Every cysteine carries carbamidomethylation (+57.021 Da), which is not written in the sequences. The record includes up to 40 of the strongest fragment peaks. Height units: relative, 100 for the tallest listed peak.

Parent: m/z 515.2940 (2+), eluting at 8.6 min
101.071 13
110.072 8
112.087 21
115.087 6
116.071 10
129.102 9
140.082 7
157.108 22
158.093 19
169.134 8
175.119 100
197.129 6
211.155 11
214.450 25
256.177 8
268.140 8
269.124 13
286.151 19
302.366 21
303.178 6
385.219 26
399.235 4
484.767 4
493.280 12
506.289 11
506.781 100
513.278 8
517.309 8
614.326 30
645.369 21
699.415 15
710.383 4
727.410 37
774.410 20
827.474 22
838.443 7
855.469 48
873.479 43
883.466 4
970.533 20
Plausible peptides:
#1 RVQ(deam)QTLQR [very strong]
Mods: deamidation on Q3
Explained intensity: 78%
Bonds covered: 7 of 7
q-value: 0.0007
From protein: ATP synthase subunit beta (atpD, Q5ZRA1)
Residues: 358-365
Organism: Legionella pneumophila
Observed mass: 1028.573 Da
Peaks accounted for: {"175.119": "y_1", "506.781": "prec-NH3²⁺", "855.469": "b_7", "873.479": "y_7", "727.410": "b_6", "614.326": "b_5", "385.219": "b_3", "157.108": "y_1-H2O", "827.474": "a_7", "112.087": "R-NH3 immonium", "645.369": "y_5", "774.410": "y_6", "158.093": "y_1-NH3", "286.151": "y_2-NH3", "699.415": "a_6", "101.071": "Q immonium", "506.289": "prec-H2O²⁺", "256.177": "b_2", "513.278": "b_4", "517.309": "y_4", "838.443": "b_7-NH3", "303.178": "y_2", "399.235": "y_3-NH3", "710.383": "b_6-NH3"}

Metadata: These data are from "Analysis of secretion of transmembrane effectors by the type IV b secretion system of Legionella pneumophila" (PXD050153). The sample comes from Legionella pneumophila. The proteins were cleaved with trypsin. Fragmentation: HCD; instrument: Q Exactive.